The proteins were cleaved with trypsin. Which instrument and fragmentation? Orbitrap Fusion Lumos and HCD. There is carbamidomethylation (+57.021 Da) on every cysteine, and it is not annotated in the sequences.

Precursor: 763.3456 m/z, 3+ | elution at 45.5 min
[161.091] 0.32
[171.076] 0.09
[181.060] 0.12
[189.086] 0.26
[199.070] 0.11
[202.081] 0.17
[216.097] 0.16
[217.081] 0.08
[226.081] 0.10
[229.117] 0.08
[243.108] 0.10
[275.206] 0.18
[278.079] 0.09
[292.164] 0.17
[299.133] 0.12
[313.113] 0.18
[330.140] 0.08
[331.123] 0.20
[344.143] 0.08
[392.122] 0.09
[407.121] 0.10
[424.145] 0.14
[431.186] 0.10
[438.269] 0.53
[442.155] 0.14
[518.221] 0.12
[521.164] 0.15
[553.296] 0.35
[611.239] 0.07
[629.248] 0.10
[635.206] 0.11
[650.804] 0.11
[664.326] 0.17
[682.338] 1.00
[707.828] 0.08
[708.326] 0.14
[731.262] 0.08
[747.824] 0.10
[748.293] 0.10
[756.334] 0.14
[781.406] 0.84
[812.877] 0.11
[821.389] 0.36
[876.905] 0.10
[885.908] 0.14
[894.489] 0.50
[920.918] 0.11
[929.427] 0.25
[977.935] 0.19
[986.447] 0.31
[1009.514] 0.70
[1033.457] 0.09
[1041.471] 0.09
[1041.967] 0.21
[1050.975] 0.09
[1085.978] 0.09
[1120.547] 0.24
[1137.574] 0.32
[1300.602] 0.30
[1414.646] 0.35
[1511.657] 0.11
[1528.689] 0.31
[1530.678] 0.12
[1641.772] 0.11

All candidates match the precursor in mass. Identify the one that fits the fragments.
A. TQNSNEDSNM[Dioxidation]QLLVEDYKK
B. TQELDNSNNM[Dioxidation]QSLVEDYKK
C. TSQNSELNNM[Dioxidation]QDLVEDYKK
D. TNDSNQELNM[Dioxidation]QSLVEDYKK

TSQNSELNNM[Dioxidation]QDLVEDYKK, listed as C.

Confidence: 0.90
Labelled peaks: 161.091 a2 | 171.076 b2-H2O | 189.086 b2 | 199.070 SE-H2O internal | 202.081 NS internal | 216.097 SQ internal | 217.081 SE internal | 229.117 DL internal | 243.108 QN internal | 275.206 y2 | 278.079 NM[Dioxidation] internal | 292.164 YK internal | 299.133 b3-H2O | 313.113 NSE-H2O internal | 330.140 SQN internal | 331.123 NSE internal | 344.143 VED internal | 392.122 NNM[Dioxidation] internal | 407.121 M[Dioxidation]QD internal | 431.186 b4 | 438.269 y3 | 518.221 b5 | 521.164 NM[Dioxidation]QD internal | 553.296 y4 | 629.248 b6-H2O | 650.804 y10^2 | 664.326 y5-H2O | 682.338 y5 | 707.828 y11^2 | 756.334 y12-NH3^2 | 781.406 y6 | 812.877 y13-NH3^2 | 821.389 y13^2 | 876.905 y14-H2O^2 | 885.908 y14^2 | 894.489 y7 | 920.918 y15-NH3^2 | 929.427 y15^2 | 977.935 y16-NH3^2 | 986.447 y16^2 | 1009.514 y8 | 1041.471 y17-H2O^2 | 1041.967 y17-NH3^2 | 1120.547 y9-NH3 | 1137.574 y9 | 1300.602 y10 | 1414.646 y11 | 1511.657 y12-NH3 | 1528.689 y12 | 1641.772 y13